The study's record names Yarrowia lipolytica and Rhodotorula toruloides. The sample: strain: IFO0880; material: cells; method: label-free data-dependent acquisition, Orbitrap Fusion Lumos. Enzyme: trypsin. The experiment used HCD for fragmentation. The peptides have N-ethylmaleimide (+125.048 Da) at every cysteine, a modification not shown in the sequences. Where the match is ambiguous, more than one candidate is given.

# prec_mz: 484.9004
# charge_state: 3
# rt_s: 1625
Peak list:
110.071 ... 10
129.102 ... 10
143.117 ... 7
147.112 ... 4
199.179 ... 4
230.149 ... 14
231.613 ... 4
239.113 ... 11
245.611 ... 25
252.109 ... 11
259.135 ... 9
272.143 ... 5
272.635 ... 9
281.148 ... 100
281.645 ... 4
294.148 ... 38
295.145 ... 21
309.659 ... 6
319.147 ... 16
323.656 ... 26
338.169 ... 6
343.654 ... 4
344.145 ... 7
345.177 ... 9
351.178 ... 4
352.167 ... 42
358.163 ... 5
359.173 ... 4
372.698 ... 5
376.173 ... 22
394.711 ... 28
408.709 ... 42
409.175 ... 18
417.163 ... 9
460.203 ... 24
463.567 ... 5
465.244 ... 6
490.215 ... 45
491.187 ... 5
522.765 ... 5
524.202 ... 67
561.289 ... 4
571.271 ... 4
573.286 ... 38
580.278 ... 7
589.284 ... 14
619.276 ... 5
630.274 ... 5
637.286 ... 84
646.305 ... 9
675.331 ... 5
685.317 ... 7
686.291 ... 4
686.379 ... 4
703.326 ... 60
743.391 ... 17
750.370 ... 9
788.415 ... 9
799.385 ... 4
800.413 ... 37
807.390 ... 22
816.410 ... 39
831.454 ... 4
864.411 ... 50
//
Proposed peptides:
1. THHNVGGLLDDM[Oxidation]K: 0.99
PTMs: oxidation on M12
Precursor mass error: -2.3 ppm
Annotation: 637.286 = y5 | 524.202 = y4 | 703.326 = b7 | 864.411 = y8 | 490.215 = b4 | 408.709 = b8 2+ | 352.167 = b7 2+ | 816.410 = b8 | 573.286 = y5-CH4SO | 294.148 = y2 | 800.413 = y8-CH4SO | 323.656 = b6 2+ | 245.611 = b4 2+ | 460.203 = y4-CH4SO | 807.390 = y7 | 376.173 = b3 | 295.145 = b5 2+ | 409.175 = y3 | 743.391 = y7-CH4SO | 319.147 = y5 2+ | 589.284 = b5 | 230.149 = y2-CH4SO | 252.109 = int. HN | 239.113 = b2 | 110.071 = immonium H | 129.102 = y1-H2O | 788.415 = a8 | 750.370 = y6 | 646.305 = b6 | 345.177 = y3-CH4SO | 344.145 = int. LDD | 685.317 = b7-H2O | 580.278 = b11 2+ | 358.163 = b3-H2O | 619.276 = y5-H2O | 522.765 = b10 2+ | 463.567 = precursor-CH4SO 3+ | 675.331 = a7 | 571.271 = b5-H2O | 147.112 = y1 | 561.289 = a5 | 343.654 = b7-NH3 2+ | 351.178 = int. HNV | 799.385 = b8-NH3